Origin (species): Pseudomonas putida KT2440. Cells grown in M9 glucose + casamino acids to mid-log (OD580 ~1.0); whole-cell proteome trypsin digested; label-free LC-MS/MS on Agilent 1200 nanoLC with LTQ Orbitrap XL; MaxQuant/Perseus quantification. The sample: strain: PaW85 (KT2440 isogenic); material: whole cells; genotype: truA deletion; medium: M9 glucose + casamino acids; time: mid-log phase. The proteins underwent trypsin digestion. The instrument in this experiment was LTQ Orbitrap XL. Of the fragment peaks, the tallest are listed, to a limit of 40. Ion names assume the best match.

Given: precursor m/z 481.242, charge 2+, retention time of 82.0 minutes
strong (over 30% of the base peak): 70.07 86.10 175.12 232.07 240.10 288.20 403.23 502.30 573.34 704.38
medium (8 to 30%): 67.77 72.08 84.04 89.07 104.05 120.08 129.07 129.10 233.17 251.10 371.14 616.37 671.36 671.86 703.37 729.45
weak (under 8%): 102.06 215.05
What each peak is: y1 +R at 175.12, y2 +I at 288.20, y3 +D at 403.23, y4 +V at 502.30, y5 +A at 573.34, y6 +M at 704.38, b2-H2O at 240.10, b3-H2O at 371.14, a1 at 102.06, imm V at 72.08, imm E-H2O at 84.04, imm L/I at 86.10, imm M at 104.05
Leading candidate: EQMAVDIR
Estimated confidence: almost certain
Modifications: none | Cleavages seen: 6 of 7 | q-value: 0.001 | Taxon: Pseudomonas putida | Residues the ladder does not order: E1-Q2